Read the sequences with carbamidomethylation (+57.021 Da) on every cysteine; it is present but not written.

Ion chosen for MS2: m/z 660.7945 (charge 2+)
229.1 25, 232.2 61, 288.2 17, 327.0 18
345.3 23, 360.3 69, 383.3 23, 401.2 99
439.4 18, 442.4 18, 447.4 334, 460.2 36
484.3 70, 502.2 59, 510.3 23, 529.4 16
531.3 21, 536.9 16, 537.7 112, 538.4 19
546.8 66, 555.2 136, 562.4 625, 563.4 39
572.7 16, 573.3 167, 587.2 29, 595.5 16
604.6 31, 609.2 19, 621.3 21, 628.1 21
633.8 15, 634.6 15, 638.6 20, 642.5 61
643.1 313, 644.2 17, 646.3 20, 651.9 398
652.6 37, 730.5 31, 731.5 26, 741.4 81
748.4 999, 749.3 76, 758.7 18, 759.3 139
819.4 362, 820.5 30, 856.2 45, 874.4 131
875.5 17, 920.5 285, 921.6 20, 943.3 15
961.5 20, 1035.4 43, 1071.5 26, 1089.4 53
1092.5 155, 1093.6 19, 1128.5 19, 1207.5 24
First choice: LDGDTAWDSQGR 0.99
Modified residues: none | Intensity explained: 83%
Explained peaks:
- b2, 229.1
- y2, 232.2
- y3, 360.3
- b4-H2O, 383.3
- b4, 401.2
- y4, 447.4
- b5-H2O, 484.3
- b5, 502.2
- y10-H2O++, 537.7
- y10++, 546.8
- b6-H2O, 555.2
- y5, 562.4
- y5 isotope, 563.4
- b6, 573.3
- prec-H2O++, 651.9
- y6-H2O, 730.5
- b7-H2O, 741.4
- y6, 748.4
- y6 isotope, 749.3
- b7, 759.3
- y7, 819.4
- y7 isotope, 820.5
- b8, 874.4
- b8 isotope, 875.5
- y8, 920.5
- y8 isotope, 921.6
- b9, 961.5
- y9, 1035.4
- b10-H2O, 1071.5
- b10, 1089.4
- y10, 1092.5
- y10 isotope, 1093.6
- b11-H2O, 1128.5
- y11, 1207.5

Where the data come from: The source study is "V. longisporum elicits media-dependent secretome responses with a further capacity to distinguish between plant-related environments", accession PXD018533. The sample derives from Verticillium longisporum. Recorded for this sample: strain: Vl43; material: culture supernatant (exoproteome); medium: simulated xylem medium; time: 4 days in test medium after 4 days pre-culture. The protease here was trypsin. The spectra come from LTQ Orbitrap Velos, and fragmentation was by CID. Fragment tolerance: 0.5 m/z.